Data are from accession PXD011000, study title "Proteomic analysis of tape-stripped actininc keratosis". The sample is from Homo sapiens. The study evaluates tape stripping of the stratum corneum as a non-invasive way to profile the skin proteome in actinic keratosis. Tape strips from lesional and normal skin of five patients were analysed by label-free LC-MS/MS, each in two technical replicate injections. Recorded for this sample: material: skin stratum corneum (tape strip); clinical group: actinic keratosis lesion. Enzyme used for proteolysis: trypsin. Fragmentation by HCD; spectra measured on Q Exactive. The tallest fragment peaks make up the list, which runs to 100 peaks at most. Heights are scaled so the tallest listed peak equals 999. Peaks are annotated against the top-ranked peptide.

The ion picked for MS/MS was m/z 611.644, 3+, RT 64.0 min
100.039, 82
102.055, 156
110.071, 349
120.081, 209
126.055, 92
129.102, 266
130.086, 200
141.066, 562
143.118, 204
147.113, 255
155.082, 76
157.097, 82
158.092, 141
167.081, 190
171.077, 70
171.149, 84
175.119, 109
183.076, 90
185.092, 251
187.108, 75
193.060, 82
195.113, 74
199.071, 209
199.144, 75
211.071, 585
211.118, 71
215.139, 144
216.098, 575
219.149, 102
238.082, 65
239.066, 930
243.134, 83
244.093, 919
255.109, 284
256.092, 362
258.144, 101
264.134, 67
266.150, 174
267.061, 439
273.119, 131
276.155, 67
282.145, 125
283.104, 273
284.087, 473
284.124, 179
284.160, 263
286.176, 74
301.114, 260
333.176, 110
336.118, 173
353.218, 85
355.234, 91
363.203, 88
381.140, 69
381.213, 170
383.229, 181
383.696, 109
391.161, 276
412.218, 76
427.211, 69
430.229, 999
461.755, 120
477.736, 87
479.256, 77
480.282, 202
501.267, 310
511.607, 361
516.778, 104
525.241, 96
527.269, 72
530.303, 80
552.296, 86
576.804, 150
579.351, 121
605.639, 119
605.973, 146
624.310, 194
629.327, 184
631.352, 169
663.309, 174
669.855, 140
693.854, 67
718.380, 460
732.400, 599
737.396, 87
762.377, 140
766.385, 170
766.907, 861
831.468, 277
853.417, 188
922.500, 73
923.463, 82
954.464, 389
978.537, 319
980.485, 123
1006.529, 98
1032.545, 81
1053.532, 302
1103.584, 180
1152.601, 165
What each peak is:
- 147.113: y1 +K
- 276.155: y2 +E
- 333.176: y3 +G
- 430.229: y4 +P
- 501.267: y5 +A
- 629.327: y6 +Q
- 766.385: y7 +H
- 383.696: y7²⁺
- 853.417: y8 +S
- 427.211: y8²⁺
- 954.464: y9 +T
- 477.736: y9²⁺
- 1053.532: y10 +V
- 527.269: y10²⁺
- 1152.601: y11 +V
- 576.804: y11²⁺
- 669.855: y13²⁺ +SV
- 718.380: y14²⁺ +P
- 479.256: y14³⁺
- 766.907: y15²⁺ +P
- 511.607: y15³⁺
- 301.114: b2 +(cam)-QD
- 129.102: y1-H2O
- 130.086: y1-NH3
- 258.144: y2-H2O
- 412.218: y4-H2O
- 283.104: b2-H2O
- 284.087: b2-NH3
- 381.140: b3-NH3
- 663.309: b6-H2O
- 762.377: b7-H2O
- 158.092: a1
- 273.119: a2
- 605.639: p-H2O³⁺
- 605.973: p-NH3³⁺
- 264.134: int(PPS-H2O)
- 266.150: int(PSV-H2O)
- 282.145: int(PPS)
- 284.124: int(PGE)
- 284.160: int(PSV)
- 286.176: int(SVV)
- 381.213: int(PPSV)
- 383.229: int(PSVV)
- 480.282: int(PPSVV)
- 579.351: int(PPSVVV)
- 102.055: immonium E
- 110.071: immonium H
Leading candidate: (cam)-QDPPSVVVTSHQAPGEK - low, 50%; or QD(cam)PPSVVVTSHQAPGEK - very low, 25%
Neutral mass: 1831.910 Da